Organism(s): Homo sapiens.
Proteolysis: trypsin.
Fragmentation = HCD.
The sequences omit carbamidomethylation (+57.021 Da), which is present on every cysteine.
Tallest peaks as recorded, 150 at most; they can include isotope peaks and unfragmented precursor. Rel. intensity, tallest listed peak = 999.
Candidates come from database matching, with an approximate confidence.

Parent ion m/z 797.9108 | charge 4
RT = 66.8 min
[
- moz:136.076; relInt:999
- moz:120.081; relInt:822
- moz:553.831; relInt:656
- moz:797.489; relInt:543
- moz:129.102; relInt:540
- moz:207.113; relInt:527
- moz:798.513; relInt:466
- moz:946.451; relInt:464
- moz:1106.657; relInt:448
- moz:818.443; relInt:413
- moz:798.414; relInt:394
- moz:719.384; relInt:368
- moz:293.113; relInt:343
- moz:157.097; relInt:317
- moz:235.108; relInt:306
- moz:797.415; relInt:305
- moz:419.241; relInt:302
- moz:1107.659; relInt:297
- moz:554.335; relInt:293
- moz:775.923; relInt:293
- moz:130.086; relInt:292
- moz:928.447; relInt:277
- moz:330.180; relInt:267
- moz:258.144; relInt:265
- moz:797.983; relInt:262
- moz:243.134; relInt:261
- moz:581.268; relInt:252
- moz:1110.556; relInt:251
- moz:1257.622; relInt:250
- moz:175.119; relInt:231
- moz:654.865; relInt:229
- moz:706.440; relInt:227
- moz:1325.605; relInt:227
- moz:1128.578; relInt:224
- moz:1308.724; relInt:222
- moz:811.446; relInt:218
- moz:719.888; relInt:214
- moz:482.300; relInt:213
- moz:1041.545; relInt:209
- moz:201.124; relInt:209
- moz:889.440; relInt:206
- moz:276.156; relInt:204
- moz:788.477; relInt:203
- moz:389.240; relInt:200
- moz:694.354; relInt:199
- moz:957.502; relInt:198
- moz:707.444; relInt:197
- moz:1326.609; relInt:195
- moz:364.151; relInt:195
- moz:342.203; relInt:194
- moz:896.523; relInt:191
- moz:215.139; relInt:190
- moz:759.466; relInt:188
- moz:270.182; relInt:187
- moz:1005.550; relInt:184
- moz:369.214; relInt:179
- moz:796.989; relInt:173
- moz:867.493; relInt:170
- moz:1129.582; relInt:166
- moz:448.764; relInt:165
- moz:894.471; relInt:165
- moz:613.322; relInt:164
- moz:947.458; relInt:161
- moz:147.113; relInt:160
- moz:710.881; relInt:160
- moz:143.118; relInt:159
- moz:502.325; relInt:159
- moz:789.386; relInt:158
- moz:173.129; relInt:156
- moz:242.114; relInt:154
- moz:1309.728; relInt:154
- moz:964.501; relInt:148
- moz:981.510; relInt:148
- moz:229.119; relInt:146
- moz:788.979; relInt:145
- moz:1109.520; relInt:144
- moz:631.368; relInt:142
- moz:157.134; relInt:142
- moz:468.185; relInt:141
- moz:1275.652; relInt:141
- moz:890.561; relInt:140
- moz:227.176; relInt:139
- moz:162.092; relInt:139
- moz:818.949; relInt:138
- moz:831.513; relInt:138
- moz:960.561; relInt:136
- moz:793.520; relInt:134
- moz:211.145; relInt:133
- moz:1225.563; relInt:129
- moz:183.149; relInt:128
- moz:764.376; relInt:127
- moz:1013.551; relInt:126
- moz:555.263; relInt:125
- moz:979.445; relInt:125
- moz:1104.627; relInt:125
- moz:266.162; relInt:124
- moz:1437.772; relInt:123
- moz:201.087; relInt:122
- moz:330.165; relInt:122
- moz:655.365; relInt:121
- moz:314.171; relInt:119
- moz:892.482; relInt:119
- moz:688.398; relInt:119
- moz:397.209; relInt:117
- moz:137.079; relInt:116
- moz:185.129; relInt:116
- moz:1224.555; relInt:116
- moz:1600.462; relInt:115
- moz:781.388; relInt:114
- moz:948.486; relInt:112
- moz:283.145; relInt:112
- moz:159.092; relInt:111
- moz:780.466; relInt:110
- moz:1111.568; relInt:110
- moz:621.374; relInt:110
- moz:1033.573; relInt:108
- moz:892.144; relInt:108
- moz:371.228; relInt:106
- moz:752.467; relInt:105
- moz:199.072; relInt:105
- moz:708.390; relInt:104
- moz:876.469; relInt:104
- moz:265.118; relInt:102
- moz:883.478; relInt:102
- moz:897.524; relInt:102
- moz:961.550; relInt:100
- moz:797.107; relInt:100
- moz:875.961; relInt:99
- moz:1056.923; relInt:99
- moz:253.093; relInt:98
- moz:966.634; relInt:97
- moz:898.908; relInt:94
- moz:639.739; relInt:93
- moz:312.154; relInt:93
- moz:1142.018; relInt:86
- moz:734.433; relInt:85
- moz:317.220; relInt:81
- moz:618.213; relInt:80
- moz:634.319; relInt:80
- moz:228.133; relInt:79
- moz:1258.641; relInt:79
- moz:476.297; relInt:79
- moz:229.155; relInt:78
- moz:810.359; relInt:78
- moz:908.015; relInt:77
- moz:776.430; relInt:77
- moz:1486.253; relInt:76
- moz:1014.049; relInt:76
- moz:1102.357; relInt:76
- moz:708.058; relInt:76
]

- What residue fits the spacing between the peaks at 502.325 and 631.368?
  Gap 129.043: glutamate (E), residue mass 129.043.

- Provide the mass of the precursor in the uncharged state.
  M = (m/z − 1.00728) × 4 = 3187.614 Da.

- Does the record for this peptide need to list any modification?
  No modifications to list.

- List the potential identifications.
  FSLLSQHDISFYEALESDPLHKELLEK (very high, 99%)

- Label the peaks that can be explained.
  136.076 [immonium Y] | 120.081 [immonium F] | 553.831 [y9++] | 129.102 [y1-H2O+] | 207.113 [a2+] | 1106.657 [y9+] | 719.384 [y12++] | 293.113 [int. YE] | 235.108 [b2+] | 1107.659 [y9+ iso1] | 554.335 [y9++ iso1] | 775.923 [y13++] | 130.086 [y1-NH3+] | 928.447 [b8+] | 330.180 [b3-H2O+] | 258.144 [y2-H2O+] | 243.134 [int. LE] | 1110.556 [b10-H2O+] | 1257.622 [b11-H2O+] | 654.865 [y11++] | 1128.578 [b10+] | 1308.724 [y11+] | 811.446 [y14++] | 719.888 [y12++ iso1] | 1041.545 [b9+] | 201.124 [int. SL] | 276.156 [y2+] | 389.240 [y3+] | 957.502 [y16++] | 364.151 [int. YEA] | 896.523 [y7+] | 215.139 [int. LE-CO] | 759.466 [y6+] | 1129.582 [b10+ iso1] | 448.764 [y7++] | 147.113 [y1+] | 710.881 [y12-NH3++] | 502.325 [y4+] | 173.129 [int. SL-CO] | 1309.728 [y11+ iso1] | 229.119 [int. DI] | 631.368 [y5+] | 157.134 [int. AL-CO] | 468.185 [int. SQHD] | 1275.652 [b11+] | 227.176 [int. LL] | 211.145 [int. PL] | 183.149 [int. PL-CO] | 1013.551 [a9+] | 266.162 [int. HK] | 1437.772 [y12+] | 201.087 [int. EA] | 330.165 [int. LES] | 655.365 [y11++ iso1] | 314.171 [int. EAL] | 137.079 [immonium Y iso1] | 185.129 [int. AL] | 948.486 [y16-H2O++] | 1111.568 [b10-H2O+ iso1] | 371.228 [y3-H2O+] | 876.469 [y15++ iso1] | 265.118 [int. YE-CO] | 897.524 [y7+ iso1] | 875.961 [y15++] | 253.093 [int. HD] | 312.154 [int. LES-H2O] | 476.297 [int. PLHK] | 776.430 [y13++ iso1]

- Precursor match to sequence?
  With a calculated m/z of 797.9092, the error comes to +2.0 ppm.